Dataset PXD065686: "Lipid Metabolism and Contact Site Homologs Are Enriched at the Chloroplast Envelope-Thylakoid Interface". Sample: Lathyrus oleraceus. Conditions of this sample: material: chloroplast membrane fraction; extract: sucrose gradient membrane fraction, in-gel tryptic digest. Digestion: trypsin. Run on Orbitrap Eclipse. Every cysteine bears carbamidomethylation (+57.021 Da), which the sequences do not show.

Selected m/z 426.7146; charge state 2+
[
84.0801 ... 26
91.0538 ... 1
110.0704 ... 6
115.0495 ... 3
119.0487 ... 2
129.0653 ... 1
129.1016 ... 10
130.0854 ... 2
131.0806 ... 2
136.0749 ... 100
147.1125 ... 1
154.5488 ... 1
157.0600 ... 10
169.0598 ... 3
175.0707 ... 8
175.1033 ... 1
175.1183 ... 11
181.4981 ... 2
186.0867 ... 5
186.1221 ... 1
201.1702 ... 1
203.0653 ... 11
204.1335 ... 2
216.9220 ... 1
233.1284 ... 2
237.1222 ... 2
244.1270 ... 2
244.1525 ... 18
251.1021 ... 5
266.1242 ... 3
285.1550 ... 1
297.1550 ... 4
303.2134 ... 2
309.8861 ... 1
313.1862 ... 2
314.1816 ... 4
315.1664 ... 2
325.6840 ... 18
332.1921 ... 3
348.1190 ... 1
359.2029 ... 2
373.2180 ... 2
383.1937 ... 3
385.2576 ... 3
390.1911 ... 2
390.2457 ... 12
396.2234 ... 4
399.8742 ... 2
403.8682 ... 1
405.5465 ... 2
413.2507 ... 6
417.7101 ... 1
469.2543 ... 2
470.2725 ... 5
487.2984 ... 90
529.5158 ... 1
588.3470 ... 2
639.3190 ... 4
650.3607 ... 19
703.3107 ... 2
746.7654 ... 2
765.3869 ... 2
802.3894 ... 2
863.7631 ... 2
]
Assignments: 175.12: y1; 303.21: y2; 390.25: y3; 487.30: y4; 244.15: y4^2+; 650.36: y5; 325.68: y5^2+; 765.39: y6; 383.19: y6^2+; 203.07: b2; 373.22: y3-NH3; 470.27: y4-NH3; 348.12: b3-H2O; 175.07: a2; 417.71: precursor-H2O^2+; 313.19: PSK internal; 84.08: Imm-K-NH3; 136.07: Imm-Y
Sequence: SDYPSKR
P(correct): 99%
PTMs: none | Share of listed intensity explained: 73% | Residues whose order the peaks leave open: none
Apparently also in the isolation window: KGQVYSM(ox)HQGK (3+), giving 147.11: y1; 186.12: b2; 204.13: y2; 314.18: b3; 332.19: y3; 413.25: b4; 469.25: y4